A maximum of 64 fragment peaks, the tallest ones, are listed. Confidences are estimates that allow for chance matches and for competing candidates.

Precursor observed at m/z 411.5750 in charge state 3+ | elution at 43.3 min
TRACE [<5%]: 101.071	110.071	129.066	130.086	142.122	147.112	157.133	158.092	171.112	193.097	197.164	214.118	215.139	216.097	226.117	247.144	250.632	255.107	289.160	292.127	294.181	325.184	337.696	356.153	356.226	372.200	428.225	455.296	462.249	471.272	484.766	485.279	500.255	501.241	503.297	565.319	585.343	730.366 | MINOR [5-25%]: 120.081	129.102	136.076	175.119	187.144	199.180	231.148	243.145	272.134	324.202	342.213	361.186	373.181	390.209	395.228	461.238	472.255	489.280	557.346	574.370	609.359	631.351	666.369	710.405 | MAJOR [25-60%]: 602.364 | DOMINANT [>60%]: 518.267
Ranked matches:
1) KNVFIIGATNR [99%]
Modifications: none
Formula: C55H93N17O15
Calculated mass: 1231.7037 Da
Precursor error: -0.4 ppm
Measured neutral mass: 1231.703 Da
Interpreted peaks:
y5+: 518.267
b5+: 602.364
b4+: 489.280
y3+: 390.209
imm(F): 120.081
y6+: 631.351
y1+: 175.119
a5+: 574.370
b3+: 342.213
y2-NH3+: 272.134
int. NVF: 361.186
b2+: 243.145
y3-NH3+: 373.181
b3-H2O+: 324.202
b4-NH3+: 472.255
int. GA-CO: 101.071
y5-H2O+: 500.255
y2+: 289.160
y5-NH3+: 501.241
b3-NH3+: 325.184
y1-NH3+: 158.092
b5-NH3+: 585.343
int. NV: 214.118
int. GA: 129.066
y5-H2O++: 250.632
b2-NH3+: 226.117
int. VF: 247.144
int. IG: 171.112
int. TN: 216.097
y3-H2O+: 372.200
b4-H2O+: 471.272

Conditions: The sample was obtained from Drosophila melanogaster. Proteins were subjected to digestion with trypsin. Peptides were fragmented with HCD and the spectra were recorded on Q Exactive.